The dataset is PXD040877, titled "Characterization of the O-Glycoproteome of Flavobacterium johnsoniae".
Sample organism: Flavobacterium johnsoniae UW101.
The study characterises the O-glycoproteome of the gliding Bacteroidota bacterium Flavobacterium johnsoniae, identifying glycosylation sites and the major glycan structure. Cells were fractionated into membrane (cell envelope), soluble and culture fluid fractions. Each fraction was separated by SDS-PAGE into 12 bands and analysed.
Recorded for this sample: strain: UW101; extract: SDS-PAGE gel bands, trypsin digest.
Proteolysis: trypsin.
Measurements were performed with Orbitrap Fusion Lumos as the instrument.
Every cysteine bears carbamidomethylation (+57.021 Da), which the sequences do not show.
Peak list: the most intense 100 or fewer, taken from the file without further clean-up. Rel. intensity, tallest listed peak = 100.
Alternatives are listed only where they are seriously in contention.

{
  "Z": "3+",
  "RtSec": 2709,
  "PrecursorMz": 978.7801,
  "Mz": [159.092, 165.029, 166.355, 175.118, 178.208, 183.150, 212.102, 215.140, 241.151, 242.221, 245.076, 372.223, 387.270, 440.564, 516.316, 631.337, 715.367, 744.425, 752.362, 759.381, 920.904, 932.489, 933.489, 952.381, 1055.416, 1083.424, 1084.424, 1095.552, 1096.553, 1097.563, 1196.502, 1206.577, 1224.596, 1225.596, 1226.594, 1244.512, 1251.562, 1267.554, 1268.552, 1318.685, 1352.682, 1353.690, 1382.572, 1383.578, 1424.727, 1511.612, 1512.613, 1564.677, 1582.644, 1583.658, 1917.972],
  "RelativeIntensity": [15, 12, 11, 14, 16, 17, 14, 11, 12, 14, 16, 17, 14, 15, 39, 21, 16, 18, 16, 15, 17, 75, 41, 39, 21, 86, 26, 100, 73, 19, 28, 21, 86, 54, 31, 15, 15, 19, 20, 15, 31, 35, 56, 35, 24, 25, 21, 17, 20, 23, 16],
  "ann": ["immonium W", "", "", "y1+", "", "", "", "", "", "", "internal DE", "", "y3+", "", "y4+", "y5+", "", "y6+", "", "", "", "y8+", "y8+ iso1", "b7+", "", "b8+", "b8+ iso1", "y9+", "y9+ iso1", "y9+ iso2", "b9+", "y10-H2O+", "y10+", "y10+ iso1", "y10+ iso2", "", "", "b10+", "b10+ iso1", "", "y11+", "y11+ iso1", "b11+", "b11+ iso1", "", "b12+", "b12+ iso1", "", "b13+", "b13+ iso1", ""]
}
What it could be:
1) DSERDYWMIADEAKEYGMIDEVLR [0.99]
Molecular formula: C127H192N32O44S2; Monoisotopic mass: 2933.3212 Da; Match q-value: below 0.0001; Source protein: ATP-dependent Clp protease proteolytic subunit (clpP, A5FJ87); Position in protein: 199-222; Observed mass: 2933.318 Da